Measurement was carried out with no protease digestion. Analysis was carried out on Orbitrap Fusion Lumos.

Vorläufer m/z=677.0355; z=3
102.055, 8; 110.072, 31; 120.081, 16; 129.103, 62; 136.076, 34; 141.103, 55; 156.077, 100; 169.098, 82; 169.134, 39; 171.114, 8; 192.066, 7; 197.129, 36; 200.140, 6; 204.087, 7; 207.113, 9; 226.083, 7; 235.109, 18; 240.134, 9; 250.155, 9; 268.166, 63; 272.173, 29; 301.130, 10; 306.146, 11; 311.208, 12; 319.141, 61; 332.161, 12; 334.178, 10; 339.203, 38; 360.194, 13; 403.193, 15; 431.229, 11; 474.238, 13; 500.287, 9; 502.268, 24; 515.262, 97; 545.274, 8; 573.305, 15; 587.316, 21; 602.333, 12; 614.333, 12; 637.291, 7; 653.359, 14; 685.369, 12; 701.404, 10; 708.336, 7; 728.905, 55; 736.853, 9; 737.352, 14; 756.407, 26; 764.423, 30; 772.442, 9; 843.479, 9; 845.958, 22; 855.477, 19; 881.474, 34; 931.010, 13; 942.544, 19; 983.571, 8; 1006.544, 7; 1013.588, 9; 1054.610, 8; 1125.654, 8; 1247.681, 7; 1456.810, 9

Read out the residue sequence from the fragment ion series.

The 3+ precursor ion, m/z 677.0355, has neutral mass 2028.085 Da.

In the y series, reading runs from the C-terminus and begins at water plus a proton (19.018):
y1 156.077: +137.059 = H
y2 319.141: +163.064 = Y
y4 515.262: +196.121 = a gap (could be P + V, in either order)
y5 614.333: +99.071 = V
y6 685.369: +71.036 = A
y7 756.407: +71.038 = A
y8 855.477: +99.070 = V
y9 983.571: +128.094 = K
y10 1054.610: +71.039 = A
y11 1125.654: +71.044 = A
y? 1456.810: +331.156 = a stretch that the mass alone does not identify
Gap between the last y ion and the whole peptide (MH+): 572.28 = a stretch that the mass alone does not identify

The b series goes from the N-terminus, and its starting value is a proton (1.007):
b2 169.098: +168.091 = a gap (could be A + P, in either order)
b3 268.166: +99.068 = V
b4 339.203: +71.037 = A
b5 502.268: +163.065 = Y
b6 573.305: +71.037 = A

Partial sequence: (168.091 Da)VAYA(331.156 Da)AAKVAAV(196.121 Da)YH.

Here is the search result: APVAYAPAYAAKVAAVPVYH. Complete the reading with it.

168.091 = AP (calculated 168.090)
331.156 = PAY (calculated 331.153)
196.121 = PV (calculated 196.121)
Total: 2028.083 Da calculated, 2028.085 Da from the precursor.

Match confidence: near certain, 99%
Fragment assignments: 110.072 imm. H, 136.076 imm. Y, 141.103 a(2)+, 156.077 y(1)+, 169.098 b(2)+, 169.134 int PV-CO, 171.114 int VA, 197.129 int PV, 200.140 int AK, 207.113 int AY-CO, 235.109 int AY, 240.134 int APA, 250.155 b(3)-H2O+, 268.166 b(3)+, 301.130 y(2)-H2O+, 306.146 int AYA, 311.208 a(4)+, 319.141 y(2)+, 332.161 int YAP, 334.178 int VAY, 339.203 b(4)+, 360.194 int PVY, 431.229 int PVAY, 474.238 int PAYAA, 502.268 b(5)+, 515.262 y(4)+, 573.305 b(6)+, 602.333 int PAYAAK, 614.333 y(5)+, 653.359 y(19)+++, 685.369 y(6)+, 728.905 y(14)++, 756.407 y(7)+, 764.423 y(15)++, 845.958 y(16)++, 855.477 y(8)+, 881.474 y(17)++, 931.010 y(18)++, 983.571 y(9)+, 1054.610 y(10)+, 1125.654 y(11)+, 1456.810 y(14)+